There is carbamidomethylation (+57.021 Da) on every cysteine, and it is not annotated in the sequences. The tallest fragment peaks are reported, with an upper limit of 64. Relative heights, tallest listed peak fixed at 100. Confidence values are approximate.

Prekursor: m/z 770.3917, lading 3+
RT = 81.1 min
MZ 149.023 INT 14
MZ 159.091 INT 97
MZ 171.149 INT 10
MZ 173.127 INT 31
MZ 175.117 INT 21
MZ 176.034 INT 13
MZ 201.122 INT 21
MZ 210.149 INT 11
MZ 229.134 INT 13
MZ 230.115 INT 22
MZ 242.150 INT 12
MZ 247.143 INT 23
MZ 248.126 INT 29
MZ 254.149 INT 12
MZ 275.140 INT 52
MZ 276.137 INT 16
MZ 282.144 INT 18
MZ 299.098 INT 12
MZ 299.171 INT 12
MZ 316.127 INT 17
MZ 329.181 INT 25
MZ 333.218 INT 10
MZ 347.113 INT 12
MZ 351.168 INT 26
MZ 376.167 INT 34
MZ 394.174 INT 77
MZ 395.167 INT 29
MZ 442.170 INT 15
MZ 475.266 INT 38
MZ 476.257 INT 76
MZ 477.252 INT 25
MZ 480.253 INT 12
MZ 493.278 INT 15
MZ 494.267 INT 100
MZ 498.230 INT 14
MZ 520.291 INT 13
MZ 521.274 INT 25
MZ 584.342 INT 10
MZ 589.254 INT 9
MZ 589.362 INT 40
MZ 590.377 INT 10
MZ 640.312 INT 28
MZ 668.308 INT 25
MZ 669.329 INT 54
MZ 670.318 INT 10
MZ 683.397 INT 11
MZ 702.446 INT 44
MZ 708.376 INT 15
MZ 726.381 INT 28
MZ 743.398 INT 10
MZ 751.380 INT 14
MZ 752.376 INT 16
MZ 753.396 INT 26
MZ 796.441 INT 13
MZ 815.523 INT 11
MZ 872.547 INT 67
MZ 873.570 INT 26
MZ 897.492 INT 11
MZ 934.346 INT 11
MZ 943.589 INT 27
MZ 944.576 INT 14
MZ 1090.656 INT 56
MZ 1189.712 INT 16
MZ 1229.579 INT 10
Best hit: (-17.03)-QAVCFGQCWVFAGILTTVLR
How sure: secure
PTMs: cyclisation to pyroglutamate on the N-terminus
Calculated mass: 2308.1497 Da
Precursor neutral mass: 2308.153 Da
Stretches of unproven order: Q1-V3, F5-C8, T16-L19
Peak labels: imm. W = 159.091; y1 = 175.117; internal AGI = 242.150; a3 = 254.149; b3 = 282.144; b4 = 442.170; y5 = 589.362; y6 = 702.446; y7 = 815.523; y8 = 872.547; b8 = 934.346; y9 = 943.589; y10 = 1090.656; y11 = 1189.712

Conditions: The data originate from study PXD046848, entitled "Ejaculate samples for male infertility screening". The sample was prepared from Homo sapiens. Conditions of this sample: material: seminal plasma; clinical group: healthy normozoospermic fertile. Protein digestion was performed with trypsin. The experiment used Q Exactive HF as its mass spectrometer.